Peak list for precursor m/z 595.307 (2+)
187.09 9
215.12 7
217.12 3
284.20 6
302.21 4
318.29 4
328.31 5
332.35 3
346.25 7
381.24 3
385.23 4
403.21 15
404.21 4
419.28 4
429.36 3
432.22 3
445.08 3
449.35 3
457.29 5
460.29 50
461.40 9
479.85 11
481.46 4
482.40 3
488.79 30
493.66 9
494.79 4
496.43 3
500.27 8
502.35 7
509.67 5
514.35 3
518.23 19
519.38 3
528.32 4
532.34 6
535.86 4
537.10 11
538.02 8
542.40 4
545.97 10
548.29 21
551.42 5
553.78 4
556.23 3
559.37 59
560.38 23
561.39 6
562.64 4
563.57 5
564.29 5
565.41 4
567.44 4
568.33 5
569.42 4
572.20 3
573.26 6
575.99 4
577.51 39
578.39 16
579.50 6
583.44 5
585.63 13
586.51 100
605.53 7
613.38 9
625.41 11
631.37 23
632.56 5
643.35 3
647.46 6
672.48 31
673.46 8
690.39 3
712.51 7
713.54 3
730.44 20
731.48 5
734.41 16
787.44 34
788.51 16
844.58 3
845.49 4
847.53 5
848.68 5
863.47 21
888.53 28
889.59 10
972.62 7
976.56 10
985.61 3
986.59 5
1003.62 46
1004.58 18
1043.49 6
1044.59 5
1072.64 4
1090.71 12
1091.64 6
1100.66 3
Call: VSDTDLVNGAAK (firm)
Mods: none
Chemical formula: C49H84N14O20
Matched intensity: 59%
Bonds covered: 10 of 11
Source protein: S41 family peptidase (KRM00_000827, A0A9P4D9Y7)
Organism: Clostridioides difficile
Order not fixed by the main ion series: G9-A10
Fragment assignments:
m/z 187.09: b2
m/z 284.20: b3-H2O
m/z 302.21: b3
m/z 346.25: y4
m/z 385.23: b4-H2O
m/z 403.21: b4
m/z 404.21: b4+i
m/z 460.29: y5
m/z 461.40: y5+i
m/z 500.27: b5-H2O
m/z 518.23: b5
m/z 519.38: b5+i
m/z 545.97: y11(2+)
m/z 559.37: y6
m/z 560.38: y6+i
m/z 586.51: prec-H2O(2+)
m/z 613.38: b6-H2O
m/z 631.37: b6
m/z 632.56: b6+i
m/z 672.48: y7
m/z 673.46: y7+i
m/z 730.44: b7
m/z 731.48: b7+i
m/z 787.44: y8
m/z 788.51: y8+i
m/z 844.58: b8
m/z 888.53: y9
m/z 889.59: y9+i
m/z 972.62: b10
m/z 985.61: y10-H2O
m/z 1003.62: y10
m/z 1004.58: y10+i
m/z 1043.49: b11
m/z 1044.59: b11+i
m/z 1072.64: y11-H2O
m/z 1090.71: y11
m/z 1091.64: y11+i

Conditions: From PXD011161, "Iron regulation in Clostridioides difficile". This sample is of Clostridioides difficile 050-P50-2011 origin. Sample conditions: material: cells (cytoplasmic proteome); genotype: wild type; treatment: high iron; dose: 15 µM iron; time: exponential growth phase; medium: Clostridium difficile minimal medium (CDMM). The protein sample was treated with trypsin for digestion. MS instrument: LTQ Orbitrap Elite | fragmentation: CID. Fragment m/z values are accurate only to about 0.5.